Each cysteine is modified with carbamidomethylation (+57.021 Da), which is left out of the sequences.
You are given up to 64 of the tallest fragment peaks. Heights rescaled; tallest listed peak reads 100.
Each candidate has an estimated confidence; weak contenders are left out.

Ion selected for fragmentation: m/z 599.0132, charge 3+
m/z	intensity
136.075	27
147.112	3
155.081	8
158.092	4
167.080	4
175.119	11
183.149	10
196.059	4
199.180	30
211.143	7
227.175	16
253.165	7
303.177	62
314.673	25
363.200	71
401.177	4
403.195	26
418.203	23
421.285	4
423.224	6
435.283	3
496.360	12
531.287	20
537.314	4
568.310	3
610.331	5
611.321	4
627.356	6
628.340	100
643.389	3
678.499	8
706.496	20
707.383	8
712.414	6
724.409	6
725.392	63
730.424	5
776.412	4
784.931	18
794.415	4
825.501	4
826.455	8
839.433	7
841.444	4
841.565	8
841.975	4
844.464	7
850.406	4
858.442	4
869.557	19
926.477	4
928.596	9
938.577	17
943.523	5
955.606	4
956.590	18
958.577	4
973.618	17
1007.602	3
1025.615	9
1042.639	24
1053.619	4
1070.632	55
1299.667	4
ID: ILIRPLYSNPPLN[+0.9840]GAR (prob. 99%)
Monoisotopic mass: 1794.0152 Da | Share of listed intensity explained: 78% | Bonds covered: 11 of 15 | Precursor neutral mass: 1794.018 Da
Labelled peaks: y1 (175.119), y3 (303.177), y4 (418.203), y5 (531.287), y6 (628.340), y6²⁺ (314.673), y7 (725.392), y7²⁺ (363.200), y8 (839.433), y12 (1299.667), y14²⁺ (784.931), b2 (227.175), b4 (496.360), b6 (706.496), b7 (869.557), b7²⁺ (435.283), b8 (956.590), b9 (1070.632), y1-NH3 (158.092), y4-NH3 (401.177), y14-NH3²⁺ (776.412), b8-H2O (938.577), a2 (199.180), a6 (678.499), a7 (841.565), a8 (928.596), a9 (1042.639), PL-CO internal (183.149), PL internal (211.143), PPLN[+0.9840] internal (423.224), immonium Y (136.075)

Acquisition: The sample derives from Mus musculus. The sample: genotype: wild type. The proteins underwent trypsin digestion. MS instrument: Q Exactive Plus | fragmentation: HCD.